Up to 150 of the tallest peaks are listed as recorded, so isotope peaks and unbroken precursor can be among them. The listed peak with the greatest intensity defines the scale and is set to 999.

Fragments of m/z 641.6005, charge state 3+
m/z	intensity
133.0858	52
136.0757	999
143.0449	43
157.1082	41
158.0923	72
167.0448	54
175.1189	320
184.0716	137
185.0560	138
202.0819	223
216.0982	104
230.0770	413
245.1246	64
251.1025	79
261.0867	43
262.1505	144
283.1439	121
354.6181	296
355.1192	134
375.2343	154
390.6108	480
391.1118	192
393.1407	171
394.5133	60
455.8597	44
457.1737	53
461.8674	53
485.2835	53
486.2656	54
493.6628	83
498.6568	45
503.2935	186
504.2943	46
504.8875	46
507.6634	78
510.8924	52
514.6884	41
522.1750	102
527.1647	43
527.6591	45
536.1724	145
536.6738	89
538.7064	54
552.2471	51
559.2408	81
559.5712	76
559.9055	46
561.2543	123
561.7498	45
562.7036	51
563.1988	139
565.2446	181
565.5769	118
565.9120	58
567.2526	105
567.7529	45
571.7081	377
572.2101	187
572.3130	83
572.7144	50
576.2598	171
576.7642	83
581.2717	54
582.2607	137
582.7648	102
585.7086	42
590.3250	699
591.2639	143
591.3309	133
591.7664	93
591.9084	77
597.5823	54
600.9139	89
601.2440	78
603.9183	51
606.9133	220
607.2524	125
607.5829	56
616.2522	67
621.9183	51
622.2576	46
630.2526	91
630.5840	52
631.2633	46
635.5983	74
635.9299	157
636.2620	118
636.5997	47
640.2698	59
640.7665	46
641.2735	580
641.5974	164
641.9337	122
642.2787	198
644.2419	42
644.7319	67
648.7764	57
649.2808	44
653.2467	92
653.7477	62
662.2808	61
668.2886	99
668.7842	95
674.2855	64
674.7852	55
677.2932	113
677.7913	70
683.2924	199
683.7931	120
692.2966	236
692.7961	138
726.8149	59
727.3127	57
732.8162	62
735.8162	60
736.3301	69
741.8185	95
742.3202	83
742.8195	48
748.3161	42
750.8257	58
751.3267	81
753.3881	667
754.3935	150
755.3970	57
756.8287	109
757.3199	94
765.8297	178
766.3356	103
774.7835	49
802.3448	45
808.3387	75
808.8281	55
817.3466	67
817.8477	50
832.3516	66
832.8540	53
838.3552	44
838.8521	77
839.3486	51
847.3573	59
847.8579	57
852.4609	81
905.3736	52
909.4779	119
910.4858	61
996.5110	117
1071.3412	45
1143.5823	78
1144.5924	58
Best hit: NDYFSDFSGVYSQISR with a calcium ion in place of two protons (+37.947 Da); the site is not settled, fairly high, 90%
Fragment matches:
136.0757  Y immonium
590.3250  y(5)+
753.3881  y(6)+
230.0770  b(2)+
175.1189  y(1)+
692.2966  y(12)++
202.0819  a(2)+
683.2924  y(12)-H2O++
503.2935  y(4)+
565.2446  y(14)+++
765.8297  y(13)++
393.1407  b(3)+
641.5974  precursor+++
635.9299  precursor-NH3+++
375.2343  y(3)+
754.3935  y(6)+ 13C
262.1505  y(2)+
692.7961  y(12)++ 13C
591.3309  y(5)+ 13C
641.9337  precursor+++ 13C
683.7931  y(12)-H2O++ 13C
909.4779  y(8)+
636.2620  precursor-NH3+++ 13C
565.5769  y(14)+++ 13C
996.5110  y(9)+
756.8287  y(13)-H2O++
216.0982  int(SQ)
766.3356  y(13)++ 13C
757.3199  y(13)-NH3++
572.3130  y(5)-H2O+
852.4609  y(7)+
251.1025  int(YS)
1143.5823  y(10)+
838.8521  y(14)-NH3++
635.5983  precursor-H2O+++
158.0923  y(1)-NH3+
245.1246  y(2)-NH3+
910.4858  y(8)+ 13C
847.3573  y(14)++
565.9120  y(14)+++ 13C2
1144.5924  y(10)+ 13C
648.7764  y(11)++
847.8579  y(14)++ 13C
755.3970  y(6)+ 13C2
486.2656  y(4)-NH3+
485.2835  y(4)-H2O+
510.8924  y(13)+++
839.3486  y(14)-NH3++ 13C
636.5997  precursor-NH3+++ 13C2
504.2943  y(4)+ 13C
1071.3412  b(9)+
649.2808  y(11)++ 13C
838.3552  y(14)-H2O++
157.1082  y(1)-H2O+

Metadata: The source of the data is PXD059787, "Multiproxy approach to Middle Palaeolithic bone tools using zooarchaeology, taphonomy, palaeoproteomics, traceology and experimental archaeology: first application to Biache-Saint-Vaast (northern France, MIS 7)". Enzyme used for proteolysis: trypsin. How were the ions fragmented? By HCD.